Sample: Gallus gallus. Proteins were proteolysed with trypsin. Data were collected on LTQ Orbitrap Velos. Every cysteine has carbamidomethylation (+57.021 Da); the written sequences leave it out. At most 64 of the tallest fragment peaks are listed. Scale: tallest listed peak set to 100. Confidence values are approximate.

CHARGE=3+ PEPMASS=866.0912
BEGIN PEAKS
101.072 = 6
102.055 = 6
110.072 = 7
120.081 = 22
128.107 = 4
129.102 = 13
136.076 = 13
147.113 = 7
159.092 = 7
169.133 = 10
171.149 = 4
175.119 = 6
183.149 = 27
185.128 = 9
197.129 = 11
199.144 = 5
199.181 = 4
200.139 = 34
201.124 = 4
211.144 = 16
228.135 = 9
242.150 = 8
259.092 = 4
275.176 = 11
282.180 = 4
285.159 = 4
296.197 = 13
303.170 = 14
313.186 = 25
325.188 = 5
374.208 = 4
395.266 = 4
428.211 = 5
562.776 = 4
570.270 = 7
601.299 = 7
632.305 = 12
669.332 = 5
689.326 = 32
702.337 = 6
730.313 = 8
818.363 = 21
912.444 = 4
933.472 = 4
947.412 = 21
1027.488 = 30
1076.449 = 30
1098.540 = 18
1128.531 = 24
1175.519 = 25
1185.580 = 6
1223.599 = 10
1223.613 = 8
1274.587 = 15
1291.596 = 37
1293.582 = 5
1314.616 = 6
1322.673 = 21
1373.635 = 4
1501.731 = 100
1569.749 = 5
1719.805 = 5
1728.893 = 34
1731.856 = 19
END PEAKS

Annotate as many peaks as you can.
185.128 -> y1 +R[Label:13C(6)15N(4)], 313.186 -> y2 +Q, 428.211 -> y3 +D, 632.305 -> y5 +GF, 689.326 -> y6 +G, 818.363 -> y7 +E, 947.412 -> y8 +E, 1076.449 -> y9 +E, 1175.519 -> y10 +V, 1274.587 -> y11 +V, 1373.635 -> y12 +V, 1569.749 -> y14 +PV, 242.150 -> b2 +LQ, 730.313 -> b6, 1027.488 -> b9 +PSL, 1223.613 -> b11 +PV, 1322.673 -> b12 +V, 296.197 -> PVV internal, 395.266 -> PVVV internal, 101.072 -> immonium Q, 102.055 -> immonium E, 120.081 -> immonium F

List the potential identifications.
1. LQEAQCPSLPVVVVEEEGGFDQR[Label:13C(6)15N(4)] (prob. 99%)

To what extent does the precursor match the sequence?
+0.1 ppm, based on a calculated m/z of 866.0911.